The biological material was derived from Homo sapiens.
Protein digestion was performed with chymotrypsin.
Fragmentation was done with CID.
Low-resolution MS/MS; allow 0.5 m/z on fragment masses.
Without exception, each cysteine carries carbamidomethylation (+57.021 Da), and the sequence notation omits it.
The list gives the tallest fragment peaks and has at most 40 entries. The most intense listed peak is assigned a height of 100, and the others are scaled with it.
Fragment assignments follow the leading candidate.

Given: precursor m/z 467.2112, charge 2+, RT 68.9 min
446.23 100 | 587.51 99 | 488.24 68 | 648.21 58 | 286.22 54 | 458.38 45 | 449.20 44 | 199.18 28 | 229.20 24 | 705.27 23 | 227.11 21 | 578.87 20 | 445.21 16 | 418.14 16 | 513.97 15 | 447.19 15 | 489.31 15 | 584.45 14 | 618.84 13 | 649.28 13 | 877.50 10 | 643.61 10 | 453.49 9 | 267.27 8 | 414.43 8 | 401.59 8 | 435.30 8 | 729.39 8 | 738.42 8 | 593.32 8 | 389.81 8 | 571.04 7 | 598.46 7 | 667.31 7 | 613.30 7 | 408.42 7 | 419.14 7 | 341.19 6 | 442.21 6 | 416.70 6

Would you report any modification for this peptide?
None.

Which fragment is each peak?
229.20: y2
286.22: y3
341.19: b4
446.23: y4
447.19: y4 M+1
458.38: parent-H2O²⁺
488.24: b5
489.31: b5 M+1
593.32: y5
648.21: b6
649.28: b6 M+1
705.27: b7
729.39: y7-H2O

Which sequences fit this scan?
EGPGFCGPL
Est. probability: 0.99

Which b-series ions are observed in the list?
b4, b5, b6 and b7.